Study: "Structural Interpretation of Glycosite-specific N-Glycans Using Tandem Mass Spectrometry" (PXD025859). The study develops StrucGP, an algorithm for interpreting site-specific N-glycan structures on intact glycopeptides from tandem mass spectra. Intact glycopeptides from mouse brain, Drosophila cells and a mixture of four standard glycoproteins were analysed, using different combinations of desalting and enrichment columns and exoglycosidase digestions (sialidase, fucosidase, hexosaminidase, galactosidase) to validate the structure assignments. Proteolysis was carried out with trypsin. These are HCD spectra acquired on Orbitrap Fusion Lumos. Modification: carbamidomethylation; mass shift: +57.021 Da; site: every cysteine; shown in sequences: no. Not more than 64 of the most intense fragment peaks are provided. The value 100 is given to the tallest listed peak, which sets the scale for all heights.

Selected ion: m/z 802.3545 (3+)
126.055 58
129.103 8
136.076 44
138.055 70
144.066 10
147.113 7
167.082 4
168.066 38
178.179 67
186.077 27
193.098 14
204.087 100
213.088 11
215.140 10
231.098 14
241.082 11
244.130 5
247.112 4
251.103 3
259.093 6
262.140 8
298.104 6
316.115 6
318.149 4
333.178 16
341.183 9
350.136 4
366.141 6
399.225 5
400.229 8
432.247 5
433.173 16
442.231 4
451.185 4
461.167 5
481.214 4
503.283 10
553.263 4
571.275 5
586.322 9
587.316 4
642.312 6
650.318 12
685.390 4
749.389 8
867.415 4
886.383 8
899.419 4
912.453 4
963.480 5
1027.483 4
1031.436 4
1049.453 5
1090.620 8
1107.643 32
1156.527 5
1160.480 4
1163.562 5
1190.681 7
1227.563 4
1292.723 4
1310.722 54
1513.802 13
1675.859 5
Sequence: EEGYEPDKTEAEDYVM[+15.9949]AVADK 99%
Mods: oxidation on M16 | Chemical formula: C102H153N23O42S | Calculated mass: 2404.0264 Da | Error: +6.3 ppm | Intensity explained: 31% | Bonds covered: 15 of 20 | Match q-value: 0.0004 | Organism: Mus musculus | Precursor neutral mass: 2404.042 Da
Fragment matches: y1 at 147.11, y2 at 262.14, y3 at 333.18, y4 at 432.25, y5 at 503.28, y6 at 650.32, y7 at 749.39, y8 at 912.45, y9 at 1027.48, y10 at 1156.53, y11 at 1227.56, y16 2+ at 899.42, b2 at 259.09, b3 at 316.12, b9 at 1049.45, y1-H2O at 129.10, y2-H2O at 244.13, y6-CH4SO at 586.32, y7-CH4SO at 685.39, y9-CH4SO at 963.48, y11-CH4SO at 1163.56, y16-CH4SO 2+ at 867.42, b2-H2O at 241.08, b3-H2O at 298.10, b4-H2O at 461.17, b9-H2O at 1031.44, b10-H2O at 1160.48, a2 at 231.10, internal VM[+15.9949]A at 318.15, internal PDK at 341.18, internal EGY at 350.14, internal PDKT at 442.23, internal YVM[+15.9949]A at 481.21, internal PDKTE at 571.28, internal PDKTEA at 642.31, imm. Y at 136.08